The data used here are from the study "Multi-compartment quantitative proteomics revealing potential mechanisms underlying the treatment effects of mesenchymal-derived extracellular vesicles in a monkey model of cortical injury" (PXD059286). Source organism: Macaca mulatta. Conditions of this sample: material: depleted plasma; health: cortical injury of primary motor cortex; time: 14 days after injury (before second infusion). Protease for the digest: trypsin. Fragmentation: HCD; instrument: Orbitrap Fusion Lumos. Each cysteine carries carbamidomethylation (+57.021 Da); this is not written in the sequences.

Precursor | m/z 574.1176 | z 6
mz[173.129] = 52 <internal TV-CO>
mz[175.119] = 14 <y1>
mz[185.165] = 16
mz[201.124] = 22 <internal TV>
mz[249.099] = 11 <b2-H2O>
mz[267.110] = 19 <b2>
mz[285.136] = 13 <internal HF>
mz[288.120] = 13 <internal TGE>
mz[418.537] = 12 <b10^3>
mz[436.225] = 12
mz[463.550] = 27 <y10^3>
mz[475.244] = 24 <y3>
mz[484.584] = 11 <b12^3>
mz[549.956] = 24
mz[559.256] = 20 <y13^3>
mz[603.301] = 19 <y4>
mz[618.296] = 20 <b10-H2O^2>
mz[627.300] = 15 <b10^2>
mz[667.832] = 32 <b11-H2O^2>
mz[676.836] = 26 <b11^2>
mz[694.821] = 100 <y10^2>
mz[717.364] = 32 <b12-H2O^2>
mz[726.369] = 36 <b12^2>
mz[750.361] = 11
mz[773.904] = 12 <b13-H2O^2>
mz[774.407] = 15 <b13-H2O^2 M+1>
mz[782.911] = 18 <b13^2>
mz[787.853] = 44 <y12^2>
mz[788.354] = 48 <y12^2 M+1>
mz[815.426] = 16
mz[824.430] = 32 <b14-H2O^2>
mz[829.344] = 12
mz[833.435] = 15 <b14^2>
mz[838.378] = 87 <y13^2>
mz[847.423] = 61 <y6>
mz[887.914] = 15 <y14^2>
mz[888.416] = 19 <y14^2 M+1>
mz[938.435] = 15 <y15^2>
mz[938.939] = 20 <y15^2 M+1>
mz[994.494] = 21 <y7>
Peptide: EHKYKAEEHTVVLTVTGEPCHFPFQYHR (0.99)
Modifications: only the fixed ones
Elemental formula: C156H227N43O44S
Monoisotopic mass: 3438.6568 Da
Explained intensity: 91%
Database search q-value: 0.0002